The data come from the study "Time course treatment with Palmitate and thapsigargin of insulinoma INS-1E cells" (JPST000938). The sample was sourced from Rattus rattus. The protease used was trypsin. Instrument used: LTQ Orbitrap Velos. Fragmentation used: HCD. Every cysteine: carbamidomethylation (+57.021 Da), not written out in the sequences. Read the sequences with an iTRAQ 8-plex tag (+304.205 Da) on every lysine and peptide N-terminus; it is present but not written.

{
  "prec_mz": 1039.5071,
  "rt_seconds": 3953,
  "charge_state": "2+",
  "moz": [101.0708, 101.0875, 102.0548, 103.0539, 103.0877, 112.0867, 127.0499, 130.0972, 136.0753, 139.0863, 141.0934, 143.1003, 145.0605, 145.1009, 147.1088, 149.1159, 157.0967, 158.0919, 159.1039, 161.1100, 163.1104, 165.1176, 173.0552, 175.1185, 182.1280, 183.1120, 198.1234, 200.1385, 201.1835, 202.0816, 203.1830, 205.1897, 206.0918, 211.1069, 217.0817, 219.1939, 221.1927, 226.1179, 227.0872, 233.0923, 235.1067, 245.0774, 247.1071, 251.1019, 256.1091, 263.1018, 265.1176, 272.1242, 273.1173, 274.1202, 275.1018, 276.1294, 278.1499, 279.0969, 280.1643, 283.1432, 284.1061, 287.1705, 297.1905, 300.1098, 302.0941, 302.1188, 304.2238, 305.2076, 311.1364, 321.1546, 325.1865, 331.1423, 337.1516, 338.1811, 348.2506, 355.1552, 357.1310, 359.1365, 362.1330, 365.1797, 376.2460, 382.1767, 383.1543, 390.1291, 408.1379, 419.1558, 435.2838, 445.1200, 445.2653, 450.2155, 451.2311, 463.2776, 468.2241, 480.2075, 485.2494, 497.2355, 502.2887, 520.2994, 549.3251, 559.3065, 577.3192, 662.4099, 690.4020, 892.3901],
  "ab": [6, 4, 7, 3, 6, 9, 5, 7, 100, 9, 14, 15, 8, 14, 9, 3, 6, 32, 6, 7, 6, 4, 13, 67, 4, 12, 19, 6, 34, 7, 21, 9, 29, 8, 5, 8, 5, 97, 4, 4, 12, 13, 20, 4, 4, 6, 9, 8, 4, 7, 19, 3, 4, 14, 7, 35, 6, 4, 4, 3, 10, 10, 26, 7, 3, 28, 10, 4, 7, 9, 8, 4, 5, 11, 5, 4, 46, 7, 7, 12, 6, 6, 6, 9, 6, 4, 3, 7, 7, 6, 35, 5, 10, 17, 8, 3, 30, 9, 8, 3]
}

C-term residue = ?
R (arginine).

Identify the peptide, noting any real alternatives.
1) ASGGLPQVGDEYDFYR - 99%

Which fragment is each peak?
101.0708 = imm Q | 102.0548 = imm E | 112.0867 = imm R-NH3 | 136.0753 = imm Y | 158.0919 = y1-NH3 | 175.1185 = y1 | 202.0816 = SGG internal | 272.1242 = VGD internal | 302.0941 = GDE internal | 305.2076 = intact tag | 321.1546 = y2-NH3 | 325.1865 = PQV internal | 338.1811 = y2 | 348.2506 = a1 | 376.2460 = b1 | 390.1291 = DEY-H2O internal | 408.1379 = DEY internal | 435.2838 = a2 | 445.2653 = b2-H2O | 463.2776 = b2 | 468.2241 = y3-NH3 | 485.2494 = y3 | 497.2355 = PQVGD internal | 502.2887 = b3-H2O | 520.2994 = b3 | 549.3251 = a4 | 559.3065 = b4-H2O | 577.3192 = b4 | 662.4099 = a5 | 690.4020 = b5 | 892.3901 = y6

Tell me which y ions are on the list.
y1, y2, y3 and y6.

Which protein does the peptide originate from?
Exosome complex component 10 (Exosc10, D4A1X2, Rattus norvegicus), residues 49 to 64.

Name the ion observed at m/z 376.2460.
Assignment for m/z 376.2460: b1, i.e. the first residue (A), charge 1+.

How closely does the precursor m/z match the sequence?
Against the calculated m/z of 1039.5102, the error is -3.0 ppm.